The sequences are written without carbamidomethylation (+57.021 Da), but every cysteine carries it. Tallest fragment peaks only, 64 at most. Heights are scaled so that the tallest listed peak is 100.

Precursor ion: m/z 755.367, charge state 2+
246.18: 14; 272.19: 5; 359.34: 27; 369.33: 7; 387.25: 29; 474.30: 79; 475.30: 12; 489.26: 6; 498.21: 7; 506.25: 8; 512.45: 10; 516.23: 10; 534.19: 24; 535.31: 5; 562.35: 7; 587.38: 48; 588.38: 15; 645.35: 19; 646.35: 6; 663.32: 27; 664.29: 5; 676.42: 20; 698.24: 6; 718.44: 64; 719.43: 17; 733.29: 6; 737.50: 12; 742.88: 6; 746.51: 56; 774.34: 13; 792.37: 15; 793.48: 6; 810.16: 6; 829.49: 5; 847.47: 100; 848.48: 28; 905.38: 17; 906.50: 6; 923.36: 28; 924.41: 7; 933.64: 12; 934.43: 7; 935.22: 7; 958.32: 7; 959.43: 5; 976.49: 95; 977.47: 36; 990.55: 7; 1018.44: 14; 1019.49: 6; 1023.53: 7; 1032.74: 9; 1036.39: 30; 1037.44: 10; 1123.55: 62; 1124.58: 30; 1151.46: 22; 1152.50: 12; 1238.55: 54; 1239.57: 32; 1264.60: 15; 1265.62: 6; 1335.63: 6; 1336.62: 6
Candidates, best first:
  TGLDFEEMLDIAR - uncertain, 50%
  TGIDFEEMLDIAR - uncertain, 50%
Leucine and isoleucine cannot be told apart here.
Measured neutral mass: 1508.719 Da
Assignments for the first candidate: 246.18: y2, 272.19: b3, 359.34: y3, 369.33: b4-H2O, 387.25: b4, 474.30: y4, 475.30: y4 13C, 506.25: a5, 516.23: b5-H2O, 534.19: b5, 535.31: b5 13C, 562.35: y9²⁺, 587.38: y5, 588.38: y5 13C, 645.35: b6-H2O, 646.35: b6-H2O 13C, 663.32: b6, 664.29: b6 13C, 676.42: y11²⁺, 718.44: y6, 719.43: y6 13C, 746.51: precursor-H2O²⁺, 774.34: b7-H2O, 792.37: b7, 793.48: b7 13C, 829.49: y7-H2O, 847.47: y7, 848.48: y7 13C, 905.38: b8-H2O, 906.50: b8-H2O 13C, 923.36: b8, 924.41: b8 13C, 976.49: y8, 977.47: y8 13C, 1018.44: b9-H2O, 1036.39: b9, 1037.44: b9 13C, 1123.55: y9, 1124.58: y9 13C, 1151.46: b10, 1152.50: b10 13C, 1238.55: y10, 1239.57: y10 13C, 1264.60: b11, 1265.62: b11 13C, 1335.63: b12

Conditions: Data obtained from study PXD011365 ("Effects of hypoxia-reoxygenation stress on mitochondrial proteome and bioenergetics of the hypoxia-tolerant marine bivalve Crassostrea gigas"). Sample: Magallana gigas. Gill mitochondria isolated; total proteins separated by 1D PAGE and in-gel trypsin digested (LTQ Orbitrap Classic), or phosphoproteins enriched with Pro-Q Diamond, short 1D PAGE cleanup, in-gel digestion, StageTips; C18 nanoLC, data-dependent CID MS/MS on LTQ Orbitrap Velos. The sample: material: gill mitochondria; extract: phosphoprotein-enriched mitochondrial proteins. Proteins were subjected to digestion with trypsin. Fragmentation method: CID. Fragment masses are of low resolution, good to about 0.5 m/z.